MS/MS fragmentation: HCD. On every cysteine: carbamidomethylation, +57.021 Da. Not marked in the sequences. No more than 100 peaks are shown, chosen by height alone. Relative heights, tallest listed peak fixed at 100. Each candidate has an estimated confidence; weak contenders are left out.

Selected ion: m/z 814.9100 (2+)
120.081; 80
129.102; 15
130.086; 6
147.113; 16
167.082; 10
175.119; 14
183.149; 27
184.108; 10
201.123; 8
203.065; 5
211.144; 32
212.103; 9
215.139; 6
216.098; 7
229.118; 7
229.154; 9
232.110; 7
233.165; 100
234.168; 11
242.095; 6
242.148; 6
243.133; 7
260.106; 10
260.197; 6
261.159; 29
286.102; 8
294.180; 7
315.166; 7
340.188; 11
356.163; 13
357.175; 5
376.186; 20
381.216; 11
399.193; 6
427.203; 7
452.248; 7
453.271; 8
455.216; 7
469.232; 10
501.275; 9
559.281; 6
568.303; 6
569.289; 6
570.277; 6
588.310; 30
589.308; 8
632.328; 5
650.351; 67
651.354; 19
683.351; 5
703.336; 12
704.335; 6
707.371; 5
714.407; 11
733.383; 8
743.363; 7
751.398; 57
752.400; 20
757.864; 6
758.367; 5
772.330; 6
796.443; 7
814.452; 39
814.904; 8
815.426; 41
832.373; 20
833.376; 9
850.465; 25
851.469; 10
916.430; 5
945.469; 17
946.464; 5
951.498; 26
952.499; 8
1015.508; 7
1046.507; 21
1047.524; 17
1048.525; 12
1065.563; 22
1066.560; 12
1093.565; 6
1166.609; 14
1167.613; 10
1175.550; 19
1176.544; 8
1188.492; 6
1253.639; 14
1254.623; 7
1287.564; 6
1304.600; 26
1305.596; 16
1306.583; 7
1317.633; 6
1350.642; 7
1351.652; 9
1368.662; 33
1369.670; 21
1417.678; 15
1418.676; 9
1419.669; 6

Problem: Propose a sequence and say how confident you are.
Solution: FIDSTNTVTPTASFK (almost certain)

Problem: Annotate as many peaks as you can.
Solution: y1 +K 147.113, y2 +F 294.180, y3 +S 381.216, y4 +A 452.248, y6 +PT 650.351, y7 +T 751.398, y8 +V 850.465, y10 +NT 1065.563, y11 +T 1166.609, y12 +S 1253.639, y13 +D 1368.662, b2 +FI 261.159, b3 +D 376.186, y1-H2O 129.102, y1-NH3 130.086, y7-H2O 733.383, y13-H2O 1350.642, b13-H2O 1317.633, a2 233.165, int(TV) 201.123, int(DS) 203.065, int(TN) 216.098, int(ID) 229.118, int(NTV) 315.166, int(PTAS) 357.175, imm. F 120.081, a2 isotope 234.168, y6 isotope 651.354, y7 isotope 752.400, y8 isotope 851.469, y10 isotope 1066.560, y11 isotope 1167.613, y13-H2O isotope 1351.652, y13 isotope 1369.670

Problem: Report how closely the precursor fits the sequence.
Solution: Against the calculated m/z of 814.9120, the error is -2.4 ppm.